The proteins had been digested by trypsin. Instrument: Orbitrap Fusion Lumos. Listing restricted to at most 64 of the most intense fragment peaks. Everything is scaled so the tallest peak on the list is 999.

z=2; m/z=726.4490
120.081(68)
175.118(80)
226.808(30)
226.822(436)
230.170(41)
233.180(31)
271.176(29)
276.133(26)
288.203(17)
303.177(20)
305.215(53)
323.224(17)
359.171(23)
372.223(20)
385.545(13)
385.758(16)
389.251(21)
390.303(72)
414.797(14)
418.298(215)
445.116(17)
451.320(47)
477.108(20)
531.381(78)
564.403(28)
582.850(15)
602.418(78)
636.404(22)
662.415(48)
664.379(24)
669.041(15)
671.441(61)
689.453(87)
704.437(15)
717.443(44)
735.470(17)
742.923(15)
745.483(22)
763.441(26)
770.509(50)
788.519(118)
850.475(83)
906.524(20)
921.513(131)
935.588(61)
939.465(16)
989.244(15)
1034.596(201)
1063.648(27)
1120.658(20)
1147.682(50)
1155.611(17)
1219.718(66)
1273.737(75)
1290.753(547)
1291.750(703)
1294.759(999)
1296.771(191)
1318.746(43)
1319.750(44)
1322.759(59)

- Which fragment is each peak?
  b1 = 418.30; y9 = 1034.60; y8 = 921.51; b5 = 788.52; b4 = 689.45; y7 = 850.48; y1 = 175.12; b2 = 531.38; b3 = 602.42; a1 = 390.30; F immonium = 120.08; b4-H2O = 671.44; b6 = 935.59; tag ion = 305.22; b5-H2O = 770.51; precursor-H2O^2 = 717.44; y2-NH3 = 271.18; b7 = 1063.65; y6 = 763.44; y5 = 664.38; y3 = 389.25; y3-NH3 = 372.22; y2 = 288.20

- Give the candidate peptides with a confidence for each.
  [TMTpro]-LLASVFQTLR (confidence 99%)

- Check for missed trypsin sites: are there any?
  Count: 0.

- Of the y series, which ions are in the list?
  y1, y2, y3, y5, y6, y7, y8 and y9.